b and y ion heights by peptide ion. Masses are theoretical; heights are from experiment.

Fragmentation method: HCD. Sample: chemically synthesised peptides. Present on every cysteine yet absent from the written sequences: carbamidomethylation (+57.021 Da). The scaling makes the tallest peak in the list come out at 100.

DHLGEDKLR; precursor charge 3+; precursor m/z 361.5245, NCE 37
(175.12 87%) <y1>
(208.65 7%) <y3++>
(253.09 46%) <b2>
(266.17 9%) <y4++>
(288.20 100%) <y2>
(359.20 11%) <y6++>
(366.18 8%) <b3>
(415.74 1%) <y7++>
(416.30 34%) <y3>
(423.20 6%) <b4>
(531.32 19%) <y4>
(552.24 3%) <b5>
(660.37 4%) <y5>
(717.39 27%) <y6>

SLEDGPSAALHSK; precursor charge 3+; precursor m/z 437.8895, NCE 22
(147.11 3%) <y1>
(201.12 47%) <b2>
(234.14 13%) <y2>
(278.17 3%) <y5++>
(313.68 3%) <y6++>
(330.17 5%) <b3>
(371.20 12%) <y3>
(405.73 22%) <y8++>
(434.24 42%) <y9++>
(445.19 2%) <b4>
(484.29 11%) <y4>
(491.75 35%) <y10++>
(502.21 2%) <b5>
(555.32 23%) <y5>
(556.27 100%) <y11++>
(612.81 8%) <y12++>
(626.36 12%) <y6>
(713.39 11%) <y7>
(810.45 6%) <y8>
(867.47 8%) <y9>
(982.50 2%) <y10>

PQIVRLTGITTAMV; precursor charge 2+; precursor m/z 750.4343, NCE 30
(118.09 7%) <y1>
(226.12 63%) <b2>
(249.13 96%) <y2>
(320.16 9%) <y3>
(339.20 24%) <b3>
(433.27 22%) <b8++>
(438.27 9%) <b4>
(489.81 50%) <b9++>
(522.26 7%) <y5>
(540.33 67%) <b10++>
(590.86 61%) <b11++>
(594.37 9%) <b5>
(626.37 72%) <b12++>
(692.36 7%) <y7>
(707.46 13%) <b6>
(808.50 26%) <b7>
(865.53 20%) <b8>
(978.61 85%) <b9>
(1079.66 41%) <b10>
(1161.67 11%) <y11>
(1180.70 20%) <b11>
(1251.74 100%) <b12>
(1274.75 20%) <y12>

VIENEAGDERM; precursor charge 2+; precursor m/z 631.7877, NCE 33
(150.06 2%) <y1>
(213.16 76%) <b2>
(306.16 14%) <y2>
(342.20 11%) <b3>
(435.20 89%) <y3>
(456.25 4%) <b4>
(461.19 1%) <y8++>
(550.23 9%) <y4>
(582.25 2%) <y10++>
(585.29 6%) <b5>
(607.25 56%) <y5>
(678.29 71%) <y6>
(807.33 25%) <y7>
(921.37 54%) <y8>
(1050.42 100%) <y9>
(1163.50 8%) <y10>

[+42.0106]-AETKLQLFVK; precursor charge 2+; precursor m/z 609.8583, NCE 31
(147.11 100%) <y1>
(243.10 48%) <b2>
(246.18 69%) <y2>
(344.15 28%) <b3>
(357.20 7%) <b6++>
(393.25 31%) <y3>
(413.74 7%) <b7++>
(438.29 19%) <y7++>
(472.24 5%) <b4>
(487.27 3%) <b8++>
(488.81 68%) <y8++>
(506.33 20%) <y4>
(553.33 18%) <y9++>
(585.32 13%) <b5>
(634.39 23%) <y5>
(713.38 16%) <b6>
(747.48 54%) <y6>
(826.47 19%) <b7>
(875.57 22%) <y7>
(973.54 11%) <b8>
(976.62 18%) <y8>
(1072.60 6%) <b9>
(1105.66 4%) <y9>

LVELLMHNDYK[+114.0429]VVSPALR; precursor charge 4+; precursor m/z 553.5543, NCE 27
(175.12 4%) <y1>
(213.16 44%) <b2>
(228.65 15%) <y4++>
(272.17 6%) <y5++>
(288.20 1%) <y2>
(321.70 1%) <y6++>
(342.20 19%) <b3>
(359.24 4%) <y3>
(455.29 5%) <b4>
(456.29 65%) <y4>
(490.92 1%) <b11+++>
(492.30 8%) <y8++>
(504.94 1%) <y12+++>
(523.94 1%) <b12+++>
(543.32 100%) <y5>
(548.62 1%) <y13+++>
(568.37 2%) <b5>
(573.84 6%) <y9++>
(586.31 4%) <y14+++>
(614.81 6%) <b10++>
(618.33 1%) <b15+++>
(624.00 4%) <y15+++>
(631.35 2%) <y10++>
(642.39 95%) <y6>
(667.02 20%) <y16+++>
(688.37 3%) <y11++>
(700.04 7%) <y17+++>
(735.87 4%) <b11++>
(741.46 45%) <y7>
(756.90 7%) <y12++>
(785.41 2%) <b12++>
(822.42 9%) <y13++>
(878.96 10%) <y14++>
(935.50 5%) <y15++>
(983.60 3%) <y8>
(1065.54 2%) <b9>
(1228.60 4%) <b10>

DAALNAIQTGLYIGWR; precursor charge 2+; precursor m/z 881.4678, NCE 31
(175.12 13%) <y1>
(187.07 31%) <b2>
(258.11 75%) <b3>
(361.20 4%) <y2>
(371.19 12%) <b4>
(418.22 36%) <y3>
(485.24 9%) <b5>
(531.30 19%) <y4>
(556.27 39%) <b6>
(669.36 6%) <b7>
(694.37 24%) <y5>
(807.45 7%) <y6>
(864.47 43%) <y7>
(965.52 61%) <y8>
(1093.58 100%) <y9>
(1206.66 60%) <y10>
(1277.70 29%) <y11>
(1391.74 35%) <y12>
(1504.83 2%) <y13>

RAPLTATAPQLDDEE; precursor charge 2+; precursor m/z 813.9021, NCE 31
(148.06 6%) <y1>
(228.15 6%) <b2>
(277.10 5%) <y2>
(356.21 1%) <b7++>
(391.73 2%) <b8++>
(392.13 4%) <y3>
(438.28 8%) <b4>
(440.26 1%) <b9++>
(504.29 2%) <b10++>
(507.16 2%) <y4>
(539.33 7%) <b5>
(560.83 5%) <b11++>
(610.37 11%) <b6>
(620.24 8%) <y5>
(675.85 1%) <b13++>
(711.41 18%) <b7>
(740.38 2%) <b14++>
(782.45 100%) <b8>
(845.35 39%) <y7>
(879.50 1%) <b9>
(916.39 5%) <y8>
(1007.56 27%) <b10>
(1120.65 13%) <b11>
(1235.67 13%) <b12>
(1350.70 10%) <b13>

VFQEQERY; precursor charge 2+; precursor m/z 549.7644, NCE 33
(182.08 5%) <y1>
(247.14 15%) <b2>
(338.18 13%) <y2>
(375.20 5%) <b3>
(426.70 4%) <y6++>
(467.22 12%) <y3>
(500.23 6%) <y7++>
(504.25 1%) <b4>
(595.28 28%) <y4>
(724.33 63%) <y5>
(852.38 100%) <y6>
(999.45 30%) <y7>